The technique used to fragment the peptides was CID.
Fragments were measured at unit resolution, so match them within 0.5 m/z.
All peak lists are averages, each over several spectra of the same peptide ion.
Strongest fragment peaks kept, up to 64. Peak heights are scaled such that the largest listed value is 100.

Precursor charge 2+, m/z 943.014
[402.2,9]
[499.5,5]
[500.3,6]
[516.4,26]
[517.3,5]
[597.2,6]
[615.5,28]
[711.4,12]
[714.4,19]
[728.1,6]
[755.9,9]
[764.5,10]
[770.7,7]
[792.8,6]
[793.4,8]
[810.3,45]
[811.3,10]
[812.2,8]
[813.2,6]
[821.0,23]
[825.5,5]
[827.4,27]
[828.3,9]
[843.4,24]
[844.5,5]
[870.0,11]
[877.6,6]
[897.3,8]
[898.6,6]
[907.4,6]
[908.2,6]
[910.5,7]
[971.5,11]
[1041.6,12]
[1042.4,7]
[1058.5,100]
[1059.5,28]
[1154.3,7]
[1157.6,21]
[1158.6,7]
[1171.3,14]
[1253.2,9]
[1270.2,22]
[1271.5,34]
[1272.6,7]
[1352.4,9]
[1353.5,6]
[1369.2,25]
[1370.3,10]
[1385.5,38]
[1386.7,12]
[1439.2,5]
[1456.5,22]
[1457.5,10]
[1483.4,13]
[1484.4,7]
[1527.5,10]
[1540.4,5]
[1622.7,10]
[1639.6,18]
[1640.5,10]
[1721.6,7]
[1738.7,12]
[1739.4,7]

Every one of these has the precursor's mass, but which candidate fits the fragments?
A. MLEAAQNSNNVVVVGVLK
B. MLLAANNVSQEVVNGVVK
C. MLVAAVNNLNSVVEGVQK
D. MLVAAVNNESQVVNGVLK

B (MLLAANNVSQEVVNGVVK).

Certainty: near certain
Ions assigned: y4 (402.2), b5 (500.3), y5 (516.4), y5 M+1 (517.3), y7 (714.4), b7 (728.1), y15++ (764.5), b8-NH3 (810.3), b8-NH3 M+1 (811.3), y16++ (821.0), b8 (827.4), b8 M+1 (828.3), y8 (843.4), y8 M+1 (844.5), y17++ (877.6), b9-NH3 (897.3), y9 (971.5), y10 (1058.5), y10 M+1 (1059.5), b11-NH3 (1154.3), y11 (1157.6), y11 M+1 (1158.6), b11 (1171.3), y12 (1271.5), y12 M+1 (1272.6), b13-NH3 (1352.4), b13-NH3 M+1 (1353.5), y13 (1385.5), y13 M+1 (1386.7), y14 (1456.5), y14 M+1 (1457.5), b14 (1483.4), b14 M+1 (1484.4), y15 (1527.5), b15 (1540.4), b16-NH3 or y16-H2O (1622.7), b16 (1639.6), b16 M+1 (1640.5), b17-NH3 (1721.6), b17 (1738.7)